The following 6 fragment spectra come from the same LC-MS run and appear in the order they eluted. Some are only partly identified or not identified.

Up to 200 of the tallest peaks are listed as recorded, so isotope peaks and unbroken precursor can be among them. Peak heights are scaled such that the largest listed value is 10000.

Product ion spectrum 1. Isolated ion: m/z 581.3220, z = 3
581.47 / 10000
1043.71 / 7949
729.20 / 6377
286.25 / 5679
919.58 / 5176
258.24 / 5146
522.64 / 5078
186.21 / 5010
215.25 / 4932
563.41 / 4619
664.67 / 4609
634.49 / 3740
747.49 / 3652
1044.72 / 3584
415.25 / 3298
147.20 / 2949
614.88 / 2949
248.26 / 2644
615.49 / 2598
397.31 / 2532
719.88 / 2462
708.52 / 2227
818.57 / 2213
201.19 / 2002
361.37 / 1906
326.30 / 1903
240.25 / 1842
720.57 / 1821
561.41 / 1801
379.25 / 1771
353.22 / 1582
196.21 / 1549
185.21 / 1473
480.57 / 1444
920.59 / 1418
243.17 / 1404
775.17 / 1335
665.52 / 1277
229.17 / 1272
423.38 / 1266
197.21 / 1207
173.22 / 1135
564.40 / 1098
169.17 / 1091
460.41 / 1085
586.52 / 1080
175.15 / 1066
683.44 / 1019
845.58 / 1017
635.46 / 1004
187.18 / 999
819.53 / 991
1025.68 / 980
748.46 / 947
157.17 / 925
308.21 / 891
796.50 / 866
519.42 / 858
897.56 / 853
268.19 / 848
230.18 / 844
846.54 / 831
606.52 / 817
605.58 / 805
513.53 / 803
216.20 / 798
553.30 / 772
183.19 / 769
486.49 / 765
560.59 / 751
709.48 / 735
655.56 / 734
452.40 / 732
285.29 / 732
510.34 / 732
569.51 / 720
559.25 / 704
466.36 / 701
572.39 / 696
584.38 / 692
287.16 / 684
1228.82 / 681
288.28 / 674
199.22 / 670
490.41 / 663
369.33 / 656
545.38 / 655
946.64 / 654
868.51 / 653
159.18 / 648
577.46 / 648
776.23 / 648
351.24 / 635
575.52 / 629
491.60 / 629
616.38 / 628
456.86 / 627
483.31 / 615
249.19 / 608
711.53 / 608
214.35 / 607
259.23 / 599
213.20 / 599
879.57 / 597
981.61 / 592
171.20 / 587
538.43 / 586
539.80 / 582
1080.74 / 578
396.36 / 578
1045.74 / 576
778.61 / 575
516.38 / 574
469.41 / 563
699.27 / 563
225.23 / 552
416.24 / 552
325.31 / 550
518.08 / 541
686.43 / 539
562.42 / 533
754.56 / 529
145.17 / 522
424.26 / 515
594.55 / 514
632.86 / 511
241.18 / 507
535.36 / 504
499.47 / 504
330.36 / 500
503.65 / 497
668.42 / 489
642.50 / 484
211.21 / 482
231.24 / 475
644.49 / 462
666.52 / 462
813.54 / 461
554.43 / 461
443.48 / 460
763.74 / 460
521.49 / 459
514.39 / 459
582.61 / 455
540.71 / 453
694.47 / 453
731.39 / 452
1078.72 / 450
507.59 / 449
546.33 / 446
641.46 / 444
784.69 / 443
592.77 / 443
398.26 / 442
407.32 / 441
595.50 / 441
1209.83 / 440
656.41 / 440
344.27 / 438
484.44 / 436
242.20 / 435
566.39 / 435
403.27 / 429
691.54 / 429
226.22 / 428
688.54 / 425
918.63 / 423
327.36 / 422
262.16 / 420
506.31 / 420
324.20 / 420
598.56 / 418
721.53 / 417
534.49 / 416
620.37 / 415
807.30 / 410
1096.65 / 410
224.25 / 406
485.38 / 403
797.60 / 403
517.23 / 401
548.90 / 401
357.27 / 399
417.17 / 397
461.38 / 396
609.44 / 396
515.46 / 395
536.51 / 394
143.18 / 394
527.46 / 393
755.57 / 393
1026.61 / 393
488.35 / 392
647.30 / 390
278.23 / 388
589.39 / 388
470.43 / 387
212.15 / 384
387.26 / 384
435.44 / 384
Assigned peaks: 147.20 -> y1 +K, 248.26 -> y2 +T, 361.37 -> y3 +L, 460.41 -> y4 +V, 561.41 -> y5 +T, 708.52 -> y6 +F, 845.58 -> y7 +H, 423.38 -> y7++, 946.64 -> y8 +T, 1043.71 -> y9 +P, 522.64 -> y9++, 586.52 -> y10++ +K, 1228.82 -> y11 +G, 614.88 -> y11++, 664.67 -> y12++ +V, 729.20 -> y13++ +E, 286.25 -> b3 +(+27.99)-TGV, 415.25 -> b4 +E, 796.50 -> b8, 897.56 -> b9 +T, 169.17 -> b2-H2O, 268.19 -> b3-H2O, 159.18 -> a2, 258.24 -> a3, 513.53 -> y9-H2O++ or y14-H2O+++, 416.24 -> b4 13C, 461.38 -> y4 13C, 562.42 -> y5 13C, 709.48 -> y6 13C, 797.60 -> b8 13C, 1044.72 -> y9 13C
Assignment: (+27.99)-TGVEVGKPTHFTVLTK (0.85)
PTMs: formylation on the N-terminus
Matched intensity: 32%
Backbone bonds with an ion: 13 of 15
From protein: Filamin-C (FLNC, Q14315)
Location: 880-895
Organism: Homo sapiens
Order not shown by the fragments: T1-V3

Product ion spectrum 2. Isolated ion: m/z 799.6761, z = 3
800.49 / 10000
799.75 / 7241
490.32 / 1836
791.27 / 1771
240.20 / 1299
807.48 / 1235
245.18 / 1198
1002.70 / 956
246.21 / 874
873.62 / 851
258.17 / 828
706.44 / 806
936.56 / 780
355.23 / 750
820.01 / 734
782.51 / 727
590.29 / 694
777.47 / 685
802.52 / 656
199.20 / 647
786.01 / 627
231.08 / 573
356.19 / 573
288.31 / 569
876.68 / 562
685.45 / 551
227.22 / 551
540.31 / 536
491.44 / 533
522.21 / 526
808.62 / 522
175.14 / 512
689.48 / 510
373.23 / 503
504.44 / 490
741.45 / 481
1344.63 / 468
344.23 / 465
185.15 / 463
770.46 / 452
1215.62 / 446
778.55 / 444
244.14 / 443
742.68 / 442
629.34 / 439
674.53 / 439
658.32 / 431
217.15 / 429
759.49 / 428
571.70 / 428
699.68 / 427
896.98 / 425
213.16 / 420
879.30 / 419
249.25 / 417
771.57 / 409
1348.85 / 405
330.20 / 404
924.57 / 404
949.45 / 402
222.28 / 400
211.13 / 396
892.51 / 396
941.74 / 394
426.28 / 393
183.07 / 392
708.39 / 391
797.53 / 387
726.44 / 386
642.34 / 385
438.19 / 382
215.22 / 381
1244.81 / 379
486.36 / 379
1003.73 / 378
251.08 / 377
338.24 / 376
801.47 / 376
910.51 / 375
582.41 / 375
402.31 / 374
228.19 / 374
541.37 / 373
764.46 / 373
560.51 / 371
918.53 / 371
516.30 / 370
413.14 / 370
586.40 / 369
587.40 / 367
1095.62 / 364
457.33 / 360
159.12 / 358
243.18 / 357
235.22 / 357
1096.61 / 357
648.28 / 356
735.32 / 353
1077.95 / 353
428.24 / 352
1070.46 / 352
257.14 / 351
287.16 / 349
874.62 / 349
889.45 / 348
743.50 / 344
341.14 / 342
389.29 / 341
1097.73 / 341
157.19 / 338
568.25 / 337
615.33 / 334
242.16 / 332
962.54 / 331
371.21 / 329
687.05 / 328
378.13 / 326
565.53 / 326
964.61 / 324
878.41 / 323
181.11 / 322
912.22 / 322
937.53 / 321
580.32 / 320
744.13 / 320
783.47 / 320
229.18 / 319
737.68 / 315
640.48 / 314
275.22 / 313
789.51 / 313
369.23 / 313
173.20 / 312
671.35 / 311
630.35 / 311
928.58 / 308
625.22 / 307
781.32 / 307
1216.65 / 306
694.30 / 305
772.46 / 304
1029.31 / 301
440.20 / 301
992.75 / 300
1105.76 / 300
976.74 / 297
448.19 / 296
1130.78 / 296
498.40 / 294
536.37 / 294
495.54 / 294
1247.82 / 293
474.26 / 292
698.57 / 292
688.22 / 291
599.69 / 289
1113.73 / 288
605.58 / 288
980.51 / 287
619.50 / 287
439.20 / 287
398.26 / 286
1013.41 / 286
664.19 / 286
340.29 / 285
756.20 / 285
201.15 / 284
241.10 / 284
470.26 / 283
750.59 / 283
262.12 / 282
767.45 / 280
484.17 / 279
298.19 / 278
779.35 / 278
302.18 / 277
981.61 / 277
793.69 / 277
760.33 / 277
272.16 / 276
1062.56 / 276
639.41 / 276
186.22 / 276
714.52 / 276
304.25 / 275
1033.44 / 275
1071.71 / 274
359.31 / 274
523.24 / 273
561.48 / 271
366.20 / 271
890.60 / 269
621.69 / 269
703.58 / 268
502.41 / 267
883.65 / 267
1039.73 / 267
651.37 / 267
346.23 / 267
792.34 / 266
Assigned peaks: 246.21 -> y2 +VK, 490.32 -> y4 +PF, 706.44 -> y6 +SE, 807.48 -> y7 +T, 936.56 -> y8 +E, 1344.63 -> y9 +C(+305.07), 896.98 -> y13++, 962.54 -> y14++ +M, 1070.46 -> y16++ +DT, 258.17 -> b2 +EK, 373.23 -> b3 +D, 474.26 -> b4 +T, 777.47 -> b7 +MAT, 1002.70 -> b15++, 789.51 -> y7-H2O, 918.53 -> y8-H2O, 240.20 -> b2-H2O, 355.23 -> b3-H2O, 658.32 -> b6-H2O, 491.44 -> y4 13C, 778.55 -> b7 13C, 808.62 -> y7 13C, 937.53 -> y8 13C
Assignment: EKDTMATFEC(+305.07)ETSEPFVK (0.90)
PTMs: glutathionylation on C10
Matched intensity: 16%
Backbone bonds with an ion: 12 of 17
From protein: Titin (TTN, Q8WZ42)
Location: 2187-2204
Organism: Homo sapiens
Order not shown by the fragments: E1-K2, A6-T7, F8-E9, S13-E14, V17-K18

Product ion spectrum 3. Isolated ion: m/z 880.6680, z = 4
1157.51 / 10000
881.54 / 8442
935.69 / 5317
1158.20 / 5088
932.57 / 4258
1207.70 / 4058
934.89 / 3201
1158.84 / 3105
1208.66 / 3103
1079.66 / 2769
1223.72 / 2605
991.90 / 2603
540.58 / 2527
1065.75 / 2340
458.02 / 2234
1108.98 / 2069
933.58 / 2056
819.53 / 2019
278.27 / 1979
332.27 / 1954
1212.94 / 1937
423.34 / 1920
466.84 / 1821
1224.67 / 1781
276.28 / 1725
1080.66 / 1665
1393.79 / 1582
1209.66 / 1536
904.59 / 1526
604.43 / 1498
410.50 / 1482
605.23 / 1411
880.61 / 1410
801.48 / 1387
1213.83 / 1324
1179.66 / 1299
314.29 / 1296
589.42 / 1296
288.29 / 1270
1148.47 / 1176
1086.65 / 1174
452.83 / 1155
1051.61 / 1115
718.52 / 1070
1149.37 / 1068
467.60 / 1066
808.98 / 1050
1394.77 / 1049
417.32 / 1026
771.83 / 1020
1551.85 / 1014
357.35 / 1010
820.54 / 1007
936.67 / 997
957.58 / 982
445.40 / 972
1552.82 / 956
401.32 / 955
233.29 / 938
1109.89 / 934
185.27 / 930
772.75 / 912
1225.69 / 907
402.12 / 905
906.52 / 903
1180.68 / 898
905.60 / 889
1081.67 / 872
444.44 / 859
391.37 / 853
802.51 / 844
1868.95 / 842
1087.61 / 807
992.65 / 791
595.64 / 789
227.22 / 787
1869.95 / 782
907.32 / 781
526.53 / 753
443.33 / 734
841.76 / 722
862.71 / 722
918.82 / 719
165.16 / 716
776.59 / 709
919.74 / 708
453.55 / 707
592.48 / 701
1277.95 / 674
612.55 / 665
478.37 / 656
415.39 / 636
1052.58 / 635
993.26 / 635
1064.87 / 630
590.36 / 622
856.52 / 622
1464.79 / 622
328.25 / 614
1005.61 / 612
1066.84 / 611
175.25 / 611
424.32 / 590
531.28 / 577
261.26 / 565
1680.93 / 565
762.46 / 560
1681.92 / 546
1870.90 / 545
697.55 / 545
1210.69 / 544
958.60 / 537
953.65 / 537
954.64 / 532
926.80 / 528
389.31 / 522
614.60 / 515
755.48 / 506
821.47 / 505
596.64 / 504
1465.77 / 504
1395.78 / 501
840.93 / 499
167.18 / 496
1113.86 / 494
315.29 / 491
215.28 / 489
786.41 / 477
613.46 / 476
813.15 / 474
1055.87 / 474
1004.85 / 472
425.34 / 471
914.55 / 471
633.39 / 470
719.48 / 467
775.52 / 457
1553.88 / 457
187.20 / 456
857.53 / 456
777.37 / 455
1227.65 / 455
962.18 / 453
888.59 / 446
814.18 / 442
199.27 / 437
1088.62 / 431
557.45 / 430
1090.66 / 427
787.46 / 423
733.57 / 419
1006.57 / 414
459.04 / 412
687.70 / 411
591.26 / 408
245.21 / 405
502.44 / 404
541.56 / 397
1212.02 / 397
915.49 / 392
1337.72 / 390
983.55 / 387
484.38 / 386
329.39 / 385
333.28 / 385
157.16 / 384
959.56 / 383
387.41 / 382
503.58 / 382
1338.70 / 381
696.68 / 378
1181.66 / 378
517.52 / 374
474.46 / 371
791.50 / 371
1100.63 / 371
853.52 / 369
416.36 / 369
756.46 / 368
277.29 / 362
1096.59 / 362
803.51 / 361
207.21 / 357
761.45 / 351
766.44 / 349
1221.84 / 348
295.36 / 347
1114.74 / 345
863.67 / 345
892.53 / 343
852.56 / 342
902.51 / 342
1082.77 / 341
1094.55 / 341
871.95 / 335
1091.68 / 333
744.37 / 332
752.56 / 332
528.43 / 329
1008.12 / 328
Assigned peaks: 278.27 -> y2 +MK, 391.37 -> y3 +I, 478.37 -> y4 +S, 592.48 -> y5 +N, 755.48 -> y6 +Y, 856.52 -> y7 +T, 957.58 -> y8 +T, 1086.65 -> y9 +E, 1223.72 -> y10 +H, 1393.79 -> y12 +GI, 1551.85 -> y14 +SA, 1680.93 -> y15 +E, 906.52 -> y16++ +M, 1868.95 -> y17 +G, 991.90 -> y18++ +I, 1108.98 -> y20++ +SF, 1157.51 -> y21++ +P, 771.83 -> y21+++, 332.27 -> b2 +(+27.99)-FR, 589.42 -> b4 +C(+57.02)P, 718.52 -> b5 +E, 819.53 -> b6 +T, 410.50 -> b6++, 932.57 -> b7 +L, 466.84 -> b7++, 1079.66 -> b8 +F, 540.58 -> b8++, 1207.70 -> b9 +Q, 604.43 -> b9++, 261.26 -> y2-NH3, 314.29 -> b2-H2O, 801.48 -> b6-H2O, 914.55 -> b7-H2O, 904.59 -> a7, 1051.61 -> a8, 1179.66 -> a9, 934.89 -> y17++ or y25+++, 590.36 -> b4 13C, 719.48 -> b5 13C, 802.51 -> b6-H2O 13C, 820.54 -> b6 13C, 933.58 -> b7 13C, 958.60 -> y8 13C, 1080.66 -> b8 13C, 1087.61 -> y9 13C, 1208.66 -> b9 13C, 1224.67 -> y10 13C, 1394.77 -> y12 13C, 1552.82 -> y14 13C, 1681.92 -> y15 13C, 1869.95 -> y17 13C
Assignment: (+27.99)-FRC(+57.02)PETLFQPSFIGMESAGIHETTYNSIMK (0.85)
PTMs: formylation on the N-terminus and carbamidomethylation on C3
Matched intensity: 42%
Backbone bonds with an ion: 23 of 29
Order not shown by the fragments: F1-R2, C3-P4, S11-F12, S17-A18, G19-I20, M29-K30

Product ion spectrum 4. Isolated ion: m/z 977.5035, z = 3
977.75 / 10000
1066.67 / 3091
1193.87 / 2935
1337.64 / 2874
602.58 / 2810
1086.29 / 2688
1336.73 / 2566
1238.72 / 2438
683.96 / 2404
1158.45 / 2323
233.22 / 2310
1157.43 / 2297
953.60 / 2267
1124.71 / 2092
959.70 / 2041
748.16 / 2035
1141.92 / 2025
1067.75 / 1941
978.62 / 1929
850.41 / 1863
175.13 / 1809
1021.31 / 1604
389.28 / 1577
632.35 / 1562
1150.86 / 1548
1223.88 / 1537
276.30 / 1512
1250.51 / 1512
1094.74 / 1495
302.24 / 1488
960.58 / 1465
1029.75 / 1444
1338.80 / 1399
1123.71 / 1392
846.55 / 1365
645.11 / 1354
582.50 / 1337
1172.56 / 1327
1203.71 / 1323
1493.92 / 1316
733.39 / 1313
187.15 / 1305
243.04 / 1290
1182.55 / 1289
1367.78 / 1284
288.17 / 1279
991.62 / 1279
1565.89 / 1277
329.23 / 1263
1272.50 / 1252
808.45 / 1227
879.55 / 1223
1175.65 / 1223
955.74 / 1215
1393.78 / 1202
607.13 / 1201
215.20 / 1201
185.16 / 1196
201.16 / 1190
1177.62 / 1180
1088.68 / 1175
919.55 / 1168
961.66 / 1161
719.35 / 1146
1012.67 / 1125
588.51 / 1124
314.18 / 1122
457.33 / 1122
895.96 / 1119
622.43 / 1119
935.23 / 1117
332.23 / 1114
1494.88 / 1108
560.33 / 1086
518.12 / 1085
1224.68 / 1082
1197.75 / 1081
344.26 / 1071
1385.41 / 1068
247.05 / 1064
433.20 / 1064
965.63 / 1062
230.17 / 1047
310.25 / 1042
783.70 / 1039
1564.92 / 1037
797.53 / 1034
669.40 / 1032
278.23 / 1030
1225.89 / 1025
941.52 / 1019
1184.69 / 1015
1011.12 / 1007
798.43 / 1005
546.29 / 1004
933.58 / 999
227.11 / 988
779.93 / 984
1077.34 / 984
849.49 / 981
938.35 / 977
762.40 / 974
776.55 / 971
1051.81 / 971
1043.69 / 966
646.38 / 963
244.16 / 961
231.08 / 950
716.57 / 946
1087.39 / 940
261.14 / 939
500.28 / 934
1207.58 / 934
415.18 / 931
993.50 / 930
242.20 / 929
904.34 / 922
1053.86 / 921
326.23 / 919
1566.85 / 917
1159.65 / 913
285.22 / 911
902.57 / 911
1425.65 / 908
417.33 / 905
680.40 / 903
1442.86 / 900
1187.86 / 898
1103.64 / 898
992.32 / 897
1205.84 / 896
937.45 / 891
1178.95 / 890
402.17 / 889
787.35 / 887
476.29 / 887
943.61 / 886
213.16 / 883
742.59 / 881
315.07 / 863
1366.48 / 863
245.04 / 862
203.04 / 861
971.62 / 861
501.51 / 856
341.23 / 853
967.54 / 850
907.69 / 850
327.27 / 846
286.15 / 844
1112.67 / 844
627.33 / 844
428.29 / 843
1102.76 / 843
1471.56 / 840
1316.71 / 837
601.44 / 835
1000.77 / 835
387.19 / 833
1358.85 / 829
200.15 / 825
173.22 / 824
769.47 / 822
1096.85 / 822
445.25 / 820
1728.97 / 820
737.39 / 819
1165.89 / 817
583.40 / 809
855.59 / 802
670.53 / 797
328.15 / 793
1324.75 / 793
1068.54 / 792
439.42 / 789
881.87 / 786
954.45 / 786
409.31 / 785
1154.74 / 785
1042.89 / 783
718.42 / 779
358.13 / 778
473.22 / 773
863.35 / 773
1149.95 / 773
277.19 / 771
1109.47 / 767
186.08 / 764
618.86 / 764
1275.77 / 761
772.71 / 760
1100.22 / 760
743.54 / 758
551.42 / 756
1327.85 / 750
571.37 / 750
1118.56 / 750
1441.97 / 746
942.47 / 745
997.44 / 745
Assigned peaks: nothing assigned
Assignment: none found

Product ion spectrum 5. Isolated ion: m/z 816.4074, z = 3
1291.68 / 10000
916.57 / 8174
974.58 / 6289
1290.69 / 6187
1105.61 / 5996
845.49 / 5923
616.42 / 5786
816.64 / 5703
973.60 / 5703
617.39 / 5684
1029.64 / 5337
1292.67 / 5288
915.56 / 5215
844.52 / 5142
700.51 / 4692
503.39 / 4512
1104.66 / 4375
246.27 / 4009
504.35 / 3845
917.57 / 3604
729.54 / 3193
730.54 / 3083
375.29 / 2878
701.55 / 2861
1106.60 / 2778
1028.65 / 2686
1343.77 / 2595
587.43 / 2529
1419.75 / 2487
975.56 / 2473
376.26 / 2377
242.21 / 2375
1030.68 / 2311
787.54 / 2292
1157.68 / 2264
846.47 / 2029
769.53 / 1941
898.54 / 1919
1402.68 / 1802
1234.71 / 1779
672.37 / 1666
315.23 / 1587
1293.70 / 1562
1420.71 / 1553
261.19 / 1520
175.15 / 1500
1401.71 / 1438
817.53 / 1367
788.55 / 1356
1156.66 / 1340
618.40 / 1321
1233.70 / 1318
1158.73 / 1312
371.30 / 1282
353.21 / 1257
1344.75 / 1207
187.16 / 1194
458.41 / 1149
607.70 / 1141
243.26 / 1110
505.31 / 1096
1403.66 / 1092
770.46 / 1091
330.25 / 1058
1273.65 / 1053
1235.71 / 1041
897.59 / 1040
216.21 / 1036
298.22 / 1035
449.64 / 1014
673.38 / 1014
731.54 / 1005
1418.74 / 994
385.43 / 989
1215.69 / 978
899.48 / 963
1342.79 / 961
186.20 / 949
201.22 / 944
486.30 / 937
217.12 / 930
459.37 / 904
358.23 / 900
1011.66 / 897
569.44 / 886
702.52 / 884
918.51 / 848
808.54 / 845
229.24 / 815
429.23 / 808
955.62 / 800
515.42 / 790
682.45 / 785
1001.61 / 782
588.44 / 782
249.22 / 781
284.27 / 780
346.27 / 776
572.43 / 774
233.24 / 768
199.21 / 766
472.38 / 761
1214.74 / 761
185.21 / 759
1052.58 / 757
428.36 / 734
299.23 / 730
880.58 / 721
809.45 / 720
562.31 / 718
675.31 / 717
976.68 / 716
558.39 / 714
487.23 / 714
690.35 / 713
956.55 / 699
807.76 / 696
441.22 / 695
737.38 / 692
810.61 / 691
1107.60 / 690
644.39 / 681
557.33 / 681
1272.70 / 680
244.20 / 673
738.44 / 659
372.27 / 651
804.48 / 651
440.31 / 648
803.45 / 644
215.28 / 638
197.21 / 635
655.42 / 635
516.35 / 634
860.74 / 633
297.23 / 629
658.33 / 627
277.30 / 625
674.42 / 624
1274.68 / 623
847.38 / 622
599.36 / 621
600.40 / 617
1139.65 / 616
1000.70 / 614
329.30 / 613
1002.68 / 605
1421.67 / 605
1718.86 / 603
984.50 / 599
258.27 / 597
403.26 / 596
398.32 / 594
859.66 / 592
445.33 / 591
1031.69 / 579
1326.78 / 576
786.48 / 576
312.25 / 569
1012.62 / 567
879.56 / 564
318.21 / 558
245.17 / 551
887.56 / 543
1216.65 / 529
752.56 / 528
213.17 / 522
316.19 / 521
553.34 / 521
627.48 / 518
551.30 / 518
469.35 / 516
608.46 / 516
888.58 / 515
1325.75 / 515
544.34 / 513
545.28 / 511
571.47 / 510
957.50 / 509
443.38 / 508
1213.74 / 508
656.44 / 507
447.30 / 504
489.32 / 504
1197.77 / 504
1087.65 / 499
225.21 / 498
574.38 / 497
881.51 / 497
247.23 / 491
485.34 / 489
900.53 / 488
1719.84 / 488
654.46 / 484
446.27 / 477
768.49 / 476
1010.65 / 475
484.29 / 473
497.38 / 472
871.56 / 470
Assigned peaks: 175.15 -> y1 +R, 246.27 -> y2 +A, 375.29 -> y3 +E, 503.39 -> y4 +Q, 616.42 -> y5 +I, 729.54 -> y6 +I, 844.52 -> y7 +D, 973.60 -> y8 +E, 1104.66 -> y9 +M, 1233.70 -> y10 +E, 1290.69 -> y11 +G, 1419.75 -> y12 +Q(+0.98), 242.21 -> b2 +KL, 371.30 -> b3 +E, 186.20 -> b3++, 472.38 -> b4 +T, 587.43 -> b5 +D, 700.51 -> b6 +I, 787.54 -> b7 +S, 915.56 -> b8 +Q, 458.41 -> b8++, 1028.65 -> b9 +I, 1157.68 -> b10 +Q(+0.98), 1214.74 -> b11 +G, 1343.77 -> b12 +E, 672.37 -> b12++, 1718.86 -> b15 +MED, 916.57 -> b16++ +I, 229.24 -> y2-NH3, 358.23 -> y3-NH3, 485.34 -> y4-H2O, 486.30 -> y4-NH3, 955.62 -> y8-H2O, 1087.65 -> y9-NH3, 1215.69 -> y10-H2O, 1273.65 -> y11-NH3, 1401.71 -> y12-H2O, 1402.68 -> y12-NH3, 225.21 -> b2-NH3, 569.44 -> b5-H2O, 682.45 -> b6-H2O, 769.53 -> b7-H2O, 897.59 -> b8-H2O, 898.54 -> b8-NH3, 1010.65 -> b9-H2O, 1011.66 -> b9-NH3, 1139.65 -> b10-H2O, 1325.75 -> b12-H2O, 588.44 -> b5 13C, 788.55 -> b7 13C, 899.48 -> b8-NH3 13C, 1012.62 -> b9-NH3 13C, 1158.73 -> b10 13C, 1274.68 -> y11-NH3 13C, 1344.75 -> b12 13C, 1403.66 -> y12-NH3 13C, 1420.71 -> y12 13C, 1719.84 -> b15 13C
Assignment: KLETDISQIQ(+0.98)GEMEDIIQEAR (0.45) / KLETDISQ(+0.98)IQGEMEDIIQEAR (0.40) / KLETDISQIQGEMEDIIQEAR at M+1 (0.05)
From protein: Myosin-1 (MYH1, P12882)
Location: 1733-1753
Organism: Homo sapiens

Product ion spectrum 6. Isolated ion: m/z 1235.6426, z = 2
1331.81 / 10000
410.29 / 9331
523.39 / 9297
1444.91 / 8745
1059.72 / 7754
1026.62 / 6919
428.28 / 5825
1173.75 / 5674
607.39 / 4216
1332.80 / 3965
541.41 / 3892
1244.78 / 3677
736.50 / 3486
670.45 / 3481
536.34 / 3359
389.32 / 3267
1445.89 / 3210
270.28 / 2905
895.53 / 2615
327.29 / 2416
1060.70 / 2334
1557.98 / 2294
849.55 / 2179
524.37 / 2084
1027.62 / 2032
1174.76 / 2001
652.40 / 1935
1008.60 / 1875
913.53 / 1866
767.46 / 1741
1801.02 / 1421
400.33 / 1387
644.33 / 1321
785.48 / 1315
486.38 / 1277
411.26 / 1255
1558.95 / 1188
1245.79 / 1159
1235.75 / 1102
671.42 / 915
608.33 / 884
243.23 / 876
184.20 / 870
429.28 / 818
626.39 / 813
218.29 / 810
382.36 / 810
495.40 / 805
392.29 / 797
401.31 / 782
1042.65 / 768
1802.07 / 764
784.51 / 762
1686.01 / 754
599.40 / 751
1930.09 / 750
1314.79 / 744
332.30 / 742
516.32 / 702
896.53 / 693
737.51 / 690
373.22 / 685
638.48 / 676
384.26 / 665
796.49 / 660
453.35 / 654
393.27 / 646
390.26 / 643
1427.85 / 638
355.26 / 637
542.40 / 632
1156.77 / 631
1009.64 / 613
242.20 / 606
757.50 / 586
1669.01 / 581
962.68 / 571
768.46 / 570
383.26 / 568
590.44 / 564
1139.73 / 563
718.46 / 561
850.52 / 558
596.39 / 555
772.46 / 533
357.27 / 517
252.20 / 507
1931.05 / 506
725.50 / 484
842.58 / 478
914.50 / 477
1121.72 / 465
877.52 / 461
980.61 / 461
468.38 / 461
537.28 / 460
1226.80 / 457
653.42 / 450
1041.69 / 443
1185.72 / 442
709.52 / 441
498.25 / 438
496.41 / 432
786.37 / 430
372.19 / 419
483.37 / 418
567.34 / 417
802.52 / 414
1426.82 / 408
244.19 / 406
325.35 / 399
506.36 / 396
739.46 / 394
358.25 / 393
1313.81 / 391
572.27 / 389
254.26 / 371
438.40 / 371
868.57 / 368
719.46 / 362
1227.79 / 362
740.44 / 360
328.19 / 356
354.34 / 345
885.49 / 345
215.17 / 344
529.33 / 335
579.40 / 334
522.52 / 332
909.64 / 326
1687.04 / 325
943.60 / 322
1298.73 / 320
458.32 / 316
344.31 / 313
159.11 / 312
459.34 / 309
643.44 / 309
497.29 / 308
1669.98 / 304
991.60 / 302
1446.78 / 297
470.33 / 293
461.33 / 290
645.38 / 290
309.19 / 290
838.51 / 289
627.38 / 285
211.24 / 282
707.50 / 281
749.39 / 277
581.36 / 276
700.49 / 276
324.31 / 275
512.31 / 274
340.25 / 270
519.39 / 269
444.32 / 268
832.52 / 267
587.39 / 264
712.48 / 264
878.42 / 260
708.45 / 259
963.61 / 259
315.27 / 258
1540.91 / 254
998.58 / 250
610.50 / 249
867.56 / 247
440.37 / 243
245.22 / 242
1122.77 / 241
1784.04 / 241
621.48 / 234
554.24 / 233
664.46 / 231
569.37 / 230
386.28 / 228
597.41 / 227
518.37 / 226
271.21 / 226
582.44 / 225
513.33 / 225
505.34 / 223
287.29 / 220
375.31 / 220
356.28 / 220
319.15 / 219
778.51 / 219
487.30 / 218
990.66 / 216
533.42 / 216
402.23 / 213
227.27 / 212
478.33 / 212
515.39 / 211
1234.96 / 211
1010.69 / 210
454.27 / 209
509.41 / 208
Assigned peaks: 218.29 -> y2 +AK, 332.30 -> y3 +N, 389.32 -> y4 +G, 536.34 -> y5 +F, 607.39 -> y6 +A, 736.50 -> y7 +E, 849.55 -> y8 +L, 962.68 -> y9 +L, 1059.72 -> y10 +P, 1173.75 -> y11 +N, 1244.78 -> y12 +A, 1331.81 -> y13 +S, 1444.91 -> y14 +I, 1557.98 -> y15 +I, 1686.01 -> y16 +Q, 1801.02 -> y17 +D, 1930.09 -> y18 +E, 270.28 -> b2 +(+27.99)-IQ, 327.29 -> b3 +G, 428.28 -> b4 +T, 541.41 -> b5 +L, 670.45 -> b6 +E, 785.48 -> b7 +D, 913.53 -> b8 +Q, 1026.62 -> b9 +I, 1139.73 -> b10 +I, 315.27 -> y3-NH3, 518.37 -> y5-H2O, 519.39 -> y5-NH3, 590.44 -> y6-NH3, 718.46 -> y7-H2O, 832.52 -> y8-NH3, 1041.69 -> y10-H2O, 1042.65 -> y10-NH3, 1313.81 -> y13-H2O, 1314.79 -> y13-NH3, 1427.85 -> y14-NH3, 1540.91 -> y15-NH3, 1669.01 -> y16-NH3, 1784.04 -> y17-NH3, 252.20 -> b2-H2O, 309.19 -> b3-H2O, 410.29 -> b4-H2O, 523.39 -> b5-H2O, 652.40 -> b6-H2O, 767.46 -> b7-H2O, 895.53 -> b8-H2O, 1008.60 -> b9-H2O, 1121.72 -> b10-H2O, 242.20 -> a2, 400.33 -> a4, 757.50 -> a7, 885.49 -> a8, 998.58 -> a9, 390.26 -> y4 13C, 429.28 -> b4 13C, 537.28 -> y5 13C, 542.40 -> b5 13C, 608.33 -> y6 13C, 671.42 -> b6 13C, 737.51 -> y7 13C, 786.37 -> b7 13C, 850.52 -> y8 13C, 914.50 -> b8 13C, 963.61 -> y9 13C, 1027.62 -> b9 13C, 1060.70 -> y10 13C, 1174.76 -> y11 13C, 1245.79 -> y12 13C, 1332.80 -> y13 13C, 1445.89 -> y14 13C, 1558.95 -> y15 13C, 1669.98 -> y16-NH3 13C, 1687.04 -> y16 13C, 1802.07 -> y17 13C, 1931.05 -> y18 13C
Assignment: (+27.99)-IQGTLEDQIISANPLLEAFGNAK (0.75)

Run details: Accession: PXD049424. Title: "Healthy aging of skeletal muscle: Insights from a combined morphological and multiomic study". The sample analysed here came from Homo sapiens. Recorded for this sample: material: skeletal muscle biopsy; clinical group: healthy (no neuromuscular disorder); extract: whole tissue protein lysate, tryptic digest. Proteolysis was carried out with trypsin. Acquisition: HCD on Orbitrap Fusion Lumos. The fragment scans are low resolution (about ±0.5 m/z).